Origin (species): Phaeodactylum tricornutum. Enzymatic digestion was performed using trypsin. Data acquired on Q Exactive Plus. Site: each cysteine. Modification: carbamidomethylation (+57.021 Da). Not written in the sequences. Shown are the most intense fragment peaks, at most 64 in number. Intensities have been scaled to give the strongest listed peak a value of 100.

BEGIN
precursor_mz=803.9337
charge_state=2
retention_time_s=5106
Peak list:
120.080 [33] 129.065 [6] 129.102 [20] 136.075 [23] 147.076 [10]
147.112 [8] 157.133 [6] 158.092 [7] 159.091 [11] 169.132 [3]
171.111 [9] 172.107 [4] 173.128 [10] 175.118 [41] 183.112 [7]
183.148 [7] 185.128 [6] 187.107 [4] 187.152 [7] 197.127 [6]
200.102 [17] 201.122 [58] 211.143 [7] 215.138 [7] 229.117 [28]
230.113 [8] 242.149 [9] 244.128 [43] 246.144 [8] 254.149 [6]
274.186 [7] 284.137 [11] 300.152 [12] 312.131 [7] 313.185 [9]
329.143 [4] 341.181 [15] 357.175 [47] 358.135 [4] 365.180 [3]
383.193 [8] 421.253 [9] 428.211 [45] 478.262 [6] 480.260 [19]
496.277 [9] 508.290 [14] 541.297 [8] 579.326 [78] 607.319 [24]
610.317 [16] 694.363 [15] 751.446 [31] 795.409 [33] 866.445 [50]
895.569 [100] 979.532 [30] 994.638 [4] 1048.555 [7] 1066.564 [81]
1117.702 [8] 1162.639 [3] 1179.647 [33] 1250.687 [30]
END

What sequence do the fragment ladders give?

The precursor, m/z 803.9337 with charge state 2+, has neutral mass 1605.853 Da.

Here is the y series, read from the C-terminus and starting from water plus a proton (19.018):
y1 175.118: +156.100 = R
y2 274.186: +99.068 = V
y3 421.253: +147.067 = F
y4 508.290: +87.037 = S
y5 694.363: +186.073 = W
y6 795.409: +101.046 = T
y7 866.445: +71.036 = A
y8 979.532: +113.087 = L/I
y9 1066.564: +87.032 = S
y10 1179.647: +113.083 = L/I
y11 1250.687: +71.040 = A
From the last y ion to the whole peptide (MH+): 356.17 = a stretch that the mass alone does not identify

From the N-terminus, the b series, with one proton (1.007) as its origin:
b2 229.117: +228.110 = maybe D + L/I, or E + V, or M + P; order not shown
b3 357.175: +128.058 = Q
b4 428.211: +71.036 = A
b5 541.297: +113.086 = L/I

From these steps alone: {228.110}QALSLATWSFVR. L = Leu or Ile.

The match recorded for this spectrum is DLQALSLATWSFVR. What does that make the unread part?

Gap 228.110 -> DL (228.111)
Its calculated mass is 1605.851 Da, and the precursor gives 1605.853.

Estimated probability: 0.99
Fragment assignments:
mz,ion
1066.564,y9
201.122,a2
866.445,y7
357.175,b3
428.211,b4
175.118,y1
1179.647,y10
120.080,immonium F
795.409,y6
1250.687,y11
979.532,y8
229.117,b2
200.102,int QA
610.317,b6-H2O
694.363,y5
508.290,y4
159.091,immonium W
242.149,int LQ
313.185,int LQA
421.253,y3
541.297,b5
274.186,y2
158.092,y1-NH3
1048.555,y9-H2O
185.128,int AL
157.133,int AL-CO
172.107,int QA-CO